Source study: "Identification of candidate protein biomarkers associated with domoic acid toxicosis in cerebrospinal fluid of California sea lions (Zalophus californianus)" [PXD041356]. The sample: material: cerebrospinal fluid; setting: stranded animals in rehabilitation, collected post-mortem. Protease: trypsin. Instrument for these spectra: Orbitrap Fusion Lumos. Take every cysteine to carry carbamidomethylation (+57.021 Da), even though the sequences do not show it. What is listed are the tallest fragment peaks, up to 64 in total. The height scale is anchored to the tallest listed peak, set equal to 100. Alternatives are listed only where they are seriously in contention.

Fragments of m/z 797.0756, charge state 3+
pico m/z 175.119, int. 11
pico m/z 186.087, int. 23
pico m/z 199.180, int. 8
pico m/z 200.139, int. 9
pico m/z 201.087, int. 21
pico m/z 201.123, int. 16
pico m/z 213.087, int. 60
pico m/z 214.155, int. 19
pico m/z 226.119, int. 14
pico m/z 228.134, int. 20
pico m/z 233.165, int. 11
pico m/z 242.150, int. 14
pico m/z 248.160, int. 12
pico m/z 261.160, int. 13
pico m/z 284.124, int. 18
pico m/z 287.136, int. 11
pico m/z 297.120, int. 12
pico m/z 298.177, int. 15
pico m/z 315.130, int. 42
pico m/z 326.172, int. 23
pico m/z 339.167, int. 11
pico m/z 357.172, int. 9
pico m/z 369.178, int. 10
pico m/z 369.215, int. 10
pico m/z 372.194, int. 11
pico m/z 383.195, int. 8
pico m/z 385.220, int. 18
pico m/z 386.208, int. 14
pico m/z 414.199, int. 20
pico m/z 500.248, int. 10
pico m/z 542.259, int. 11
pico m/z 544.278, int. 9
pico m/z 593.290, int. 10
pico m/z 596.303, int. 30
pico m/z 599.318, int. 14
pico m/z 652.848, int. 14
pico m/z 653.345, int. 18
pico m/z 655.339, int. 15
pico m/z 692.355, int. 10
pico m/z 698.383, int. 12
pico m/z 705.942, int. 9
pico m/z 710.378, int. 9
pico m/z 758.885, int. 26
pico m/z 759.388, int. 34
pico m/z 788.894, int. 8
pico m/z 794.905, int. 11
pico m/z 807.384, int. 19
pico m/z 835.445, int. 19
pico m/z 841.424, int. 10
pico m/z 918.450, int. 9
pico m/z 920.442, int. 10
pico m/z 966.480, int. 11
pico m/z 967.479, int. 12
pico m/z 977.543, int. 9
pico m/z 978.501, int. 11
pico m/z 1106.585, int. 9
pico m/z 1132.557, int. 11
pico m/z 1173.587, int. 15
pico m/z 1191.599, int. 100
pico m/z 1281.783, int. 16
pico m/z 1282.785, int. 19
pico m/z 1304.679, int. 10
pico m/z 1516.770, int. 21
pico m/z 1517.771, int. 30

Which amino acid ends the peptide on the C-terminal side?
Lysine, written K.

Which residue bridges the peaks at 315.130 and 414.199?
The separation is 99.069, consistent with valine (V) at residue mass 99.068.

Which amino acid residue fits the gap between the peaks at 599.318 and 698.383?
gap=99.065; residue=valine (V); residue mass=99.068

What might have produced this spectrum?
GGAEVQIFAPDIPQMHVVDHTK (99%)

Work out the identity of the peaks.
| m/z | ion |
|---|---|
| 1191.60 | y10 |
| 213.09 | int PD |
| 315.13 | b4 |
| 759.39 | y13++ isotope |
| 1517.77 | y13 isotope |
| 596.30 | y10++ |
| 758.89 | y13++ |
| 326.17 | int PDI |
| 186.09 | b3 |
| 201.09 | int AE |
| 1516.77 | y13 |
| 228.13 | int VQ |
| 414.20 | b5 |
| 835.45 | y7 |
| 214.16 | int QI-CO |
| 653.35 | y11++ isotope |
| 385.22 | y3 |
| 284.12 | int APD |
| 655.34 | b7 |
| 1173.59 | y10-H2O |
| 386.21 | a5 |
| 226.12 | int PQ |
| 652.85 | y11++ |
| 599.32 | y5 |
| 242.15 | int QI |
| 261.16 | int IF |
| 297.12 | b4-H2O |
| 698.38 | y6 |
| 967.48 | y8 isotope |
| 248.16 | y2 |
| 542.26 | b6 |
| 966.48 | y8 |
| 287.14 | a4 |
| 233.17 | int IF-CO |
| 500.25 | y4 |
| 1304.68 | y11 |
| 692.36 | int PQMHVV |
| 593.29 | int PQMHV |
| 200.14 | int VQ-CO |

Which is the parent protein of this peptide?
Glutamine amidotransferase-like class 1 domain-containing protein 3A, mitochondrial isoform X1 (GATD3A, A0A6J2C664), residues 69 to 90.

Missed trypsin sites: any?
None present.

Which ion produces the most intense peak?
m/z 1191.599 is y10: the last 10 residues (PQMHVVDHTK), charge 1+.

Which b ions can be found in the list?
b3, b4, b5, b6 and b7.